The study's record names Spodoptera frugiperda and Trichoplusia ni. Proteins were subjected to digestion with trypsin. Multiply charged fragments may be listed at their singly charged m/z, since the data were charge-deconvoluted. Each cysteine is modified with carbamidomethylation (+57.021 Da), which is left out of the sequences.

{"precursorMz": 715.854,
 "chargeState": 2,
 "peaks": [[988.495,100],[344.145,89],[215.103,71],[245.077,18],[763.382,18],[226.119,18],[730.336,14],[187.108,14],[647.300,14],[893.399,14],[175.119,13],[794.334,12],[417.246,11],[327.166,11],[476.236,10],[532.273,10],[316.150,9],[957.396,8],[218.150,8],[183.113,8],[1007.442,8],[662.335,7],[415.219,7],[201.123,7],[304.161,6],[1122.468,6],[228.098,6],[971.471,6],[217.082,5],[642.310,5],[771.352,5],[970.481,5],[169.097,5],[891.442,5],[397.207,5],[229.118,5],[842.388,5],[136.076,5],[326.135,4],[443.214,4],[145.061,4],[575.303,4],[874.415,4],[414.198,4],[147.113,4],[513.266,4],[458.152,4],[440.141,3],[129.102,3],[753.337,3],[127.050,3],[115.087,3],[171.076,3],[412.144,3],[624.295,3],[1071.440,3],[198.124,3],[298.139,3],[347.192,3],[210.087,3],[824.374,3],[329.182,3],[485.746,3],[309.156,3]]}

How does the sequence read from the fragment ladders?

The precursor appears at m/z 715.854 with charge 2+; its neutral mass is 1429.693 Da.

Reading the y ions from the C-terminus, with water plus a proton (19.018) as the start:
y1 147.113: +128.095 = K
y2 218.150: +71.037 = A
y3 347.192: +129.042 = E
y4 476.236: +129.044 = E
y5 575.303: +99.067 = V
y6 662.335: +87.032 = S
y7 763.382: +101.047 = T
y8 891.442: +128.060 = Q
y9 988.495: +97.053 = P
What remains between the final y ion and the whole peptide (MH+)? 442.21 = an unread stretch

b series from the N-terminal end, starting value H+ (1.007):
b2 215.103: +214.096 = perhaps D + V (order unknown)
b3 344.145: +129.042 = E
b4 443.214: +99.069 = V

Reading, N- to C-terminus: [214.096]EVPQTSVEEAK (unresolved stretches are given as masses).

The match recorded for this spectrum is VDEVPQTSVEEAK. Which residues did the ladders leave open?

Gap 214.096 -> VD (214.095)
Calculated mass 1429.694 Da; observed 1429.693 Da.

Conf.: very strong, 99%
Labelled peaks: 129.102 (y1-H2O); 147.113 (y1); 187.108 (a2); 198.124 (int. PQ-CO); 201.123 (y2-NH3); 215.103 (b2); 217.082 (int. DE-CO); 218.150 (y2); 226.119 (int. PQ); 229.118 (int. EV); 245.077 (int. DE); 309.156 (int. PQT-H2O); 316.150 (a3); 326.135 (b3-H2O); 327.166 (int. PQT); 329.182 (y3-H2O); 344.145 (b3); 347.192 (y3); 414.198 (int. PQTS); 415.219 (a4); 443.214 (b4); 476.236 (y4); 485.746 (y9-H2O^2); 513.266 (int. PQTSV); 575.303 (y5); 642.310 (int. PQTSVE); 662.335 (y6); 763.382 (y7); 874.415 (y8-NH3); 891.442 (y8); 970.481 (y9-H2O); 971.471 (y9-NH3); 988.495 (y9)